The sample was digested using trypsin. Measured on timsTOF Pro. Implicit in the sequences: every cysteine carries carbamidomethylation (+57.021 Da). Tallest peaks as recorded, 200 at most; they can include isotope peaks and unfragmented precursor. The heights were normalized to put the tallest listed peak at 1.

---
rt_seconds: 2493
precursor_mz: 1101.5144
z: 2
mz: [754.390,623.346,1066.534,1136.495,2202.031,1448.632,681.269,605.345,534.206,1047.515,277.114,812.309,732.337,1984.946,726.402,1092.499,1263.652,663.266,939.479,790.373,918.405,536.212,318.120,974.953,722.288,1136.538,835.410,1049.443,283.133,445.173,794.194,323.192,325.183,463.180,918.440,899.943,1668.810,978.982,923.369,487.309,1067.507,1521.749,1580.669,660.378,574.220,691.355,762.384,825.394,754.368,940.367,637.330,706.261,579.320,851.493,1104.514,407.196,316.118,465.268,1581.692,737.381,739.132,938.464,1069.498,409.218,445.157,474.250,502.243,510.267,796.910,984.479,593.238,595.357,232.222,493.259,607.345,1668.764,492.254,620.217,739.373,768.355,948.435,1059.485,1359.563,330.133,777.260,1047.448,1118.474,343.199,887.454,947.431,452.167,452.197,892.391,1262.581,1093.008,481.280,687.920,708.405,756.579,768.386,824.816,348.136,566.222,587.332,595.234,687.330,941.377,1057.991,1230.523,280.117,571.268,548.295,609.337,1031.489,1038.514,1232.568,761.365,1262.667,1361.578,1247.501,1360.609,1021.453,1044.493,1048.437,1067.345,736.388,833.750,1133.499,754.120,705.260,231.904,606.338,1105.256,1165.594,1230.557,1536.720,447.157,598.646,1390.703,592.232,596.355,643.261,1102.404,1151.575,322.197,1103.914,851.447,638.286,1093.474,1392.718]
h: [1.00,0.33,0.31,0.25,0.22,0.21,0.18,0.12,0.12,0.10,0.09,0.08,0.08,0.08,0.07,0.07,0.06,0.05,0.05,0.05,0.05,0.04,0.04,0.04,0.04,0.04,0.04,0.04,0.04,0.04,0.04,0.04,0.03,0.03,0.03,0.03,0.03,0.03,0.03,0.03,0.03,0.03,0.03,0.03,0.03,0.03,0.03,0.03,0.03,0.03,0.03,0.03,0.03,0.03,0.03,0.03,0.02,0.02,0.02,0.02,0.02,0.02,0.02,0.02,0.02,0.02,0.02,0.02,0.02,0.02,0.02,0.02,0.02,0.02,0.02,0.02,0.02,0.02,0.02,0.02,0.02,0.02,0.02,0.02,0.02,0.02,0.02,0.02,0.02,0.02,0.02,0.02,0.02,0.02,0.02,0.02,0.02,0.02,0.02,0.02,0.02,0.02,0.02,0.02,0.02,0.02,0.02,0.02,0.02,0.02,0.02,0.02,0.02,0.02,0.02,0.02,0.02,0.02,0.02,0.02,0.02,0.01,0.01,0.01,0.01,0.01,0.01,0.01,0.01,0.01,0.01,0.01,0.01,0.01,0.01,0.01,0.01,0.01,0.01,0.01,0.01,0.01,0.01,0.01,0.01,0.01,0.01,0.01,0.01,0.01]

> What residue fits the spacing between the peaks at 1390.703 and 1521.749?
The residue mass of methionine (M) is 131.040, which matches the gap of 131.046.

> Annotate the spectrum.
325.183 (int(QPV)), 330.133 (y(3)-H2O), 348.136 (y(3)), 409.218 (b(4)), 445.157 (int(EGEE)), 463.180 (int(FEGE)), 492.254 (b(5)-H2O), 510.267 (b(5)), 534.206 (y(5)), 536.212 (int(QMFE)), 595.357 (a(6)), 605.345 (b(6)-H2O), 623.346 (b(6)), 637.330 (int(PSQPVQ)), 663.266 (y(6)-H2O), 681.269 (y(6)), 732.337 (int(PVQMFE)), 736.388 (b(7)-H2O), 754.390 (b(7)), 761.365 (b(14)^2), 812.309 (y(7)), 851.447 (b(8)), 938.464 (b(9)), 940.367 (y(8)), 941.377 (y(8) M+1), 1066.534 (b(10)), 1092.499 (prec-H2O^2), 1093.008 (prec-H2O^2 M+1), 1118.474 (y(10)-H2O), 1136.495 (y(10)), 1247.501 (y(11)-NH3), 1262.667 (b(12)), 1390.703 (b(13)), 1448.632 (y(13)), 1521.749 (b(14)), 1668.810 (b(15))

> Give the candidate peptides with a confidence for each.
HAISTIMPSQPVQMFEGEEA (99%)

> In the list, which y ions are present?
y3, y5, y6, y7, y8, y10 and y13.